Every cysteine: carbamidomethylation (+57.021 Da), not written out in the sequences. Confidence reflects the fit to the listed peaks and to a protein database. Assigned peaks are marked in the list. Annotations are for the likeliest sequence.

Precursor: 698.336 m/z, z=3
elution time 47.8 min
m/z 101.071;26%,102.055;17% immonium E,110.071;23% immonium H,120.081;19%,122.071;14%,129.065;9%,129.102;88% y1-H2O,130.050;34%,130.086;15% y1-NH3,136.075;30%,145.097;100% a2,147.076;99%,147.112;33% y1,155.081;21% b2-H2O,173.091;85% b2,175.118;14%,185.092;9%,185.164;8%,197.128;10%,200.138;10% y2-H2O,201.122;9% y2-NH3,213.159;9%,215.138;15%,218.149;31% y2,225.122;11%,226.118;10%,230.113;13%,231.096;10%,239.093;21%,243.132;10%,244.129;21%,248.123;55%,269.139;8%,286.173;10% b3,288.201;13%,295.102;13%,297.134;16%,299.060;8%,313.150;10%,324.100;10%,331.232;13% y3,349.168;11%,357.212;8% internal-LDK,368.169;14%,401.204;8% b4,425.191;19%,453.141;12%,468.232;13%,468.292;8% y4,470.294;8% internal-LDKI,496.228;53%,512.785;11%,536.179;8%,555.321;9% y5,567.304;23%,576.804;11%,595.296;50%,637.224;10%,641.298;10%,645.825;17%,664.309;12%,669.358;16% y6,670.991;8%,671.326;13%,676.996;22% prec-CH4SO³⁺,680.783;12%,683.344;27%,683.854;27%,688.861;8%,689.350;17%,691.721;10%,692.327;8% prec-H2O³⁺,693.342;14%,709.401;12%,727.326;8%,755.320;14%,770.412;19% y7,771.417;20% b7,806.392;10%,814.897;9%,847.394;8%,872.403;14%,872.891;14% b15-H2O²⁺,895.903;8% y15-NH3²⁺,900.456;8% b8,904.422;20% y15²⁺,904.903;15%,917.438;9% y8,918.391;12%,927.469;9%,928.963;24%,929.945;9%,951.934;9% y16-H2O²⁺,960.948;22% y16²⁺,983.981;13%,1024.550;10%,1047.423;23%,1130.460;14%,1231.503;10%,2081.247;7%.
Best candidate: TALDKIEEM[+15.9949]EM[+15.9949]TNSHLAK
Confidence: almost certain
Modified residues: oxidation on M9 and oxidation on M11
Molecular formula: C86H145N23O33S2
Intensity explained: 37%
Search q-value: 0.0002
Taxon: Homo sapiens
Stretches of unproven order: T1-A2, K5-E7, M9-E10

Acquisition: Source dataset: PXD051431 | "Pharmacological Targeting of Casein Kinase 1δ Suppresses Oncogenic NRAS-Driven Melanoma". organism=Homo sapiens. The sample: material: cells; treatment: bait: FLAG-S-USP46; extract: tandem affinity purification (anti-FLAG then S-protein). Digestion enzyme: trypsin. Instrument = Q Exactive; fragmentation = HCD.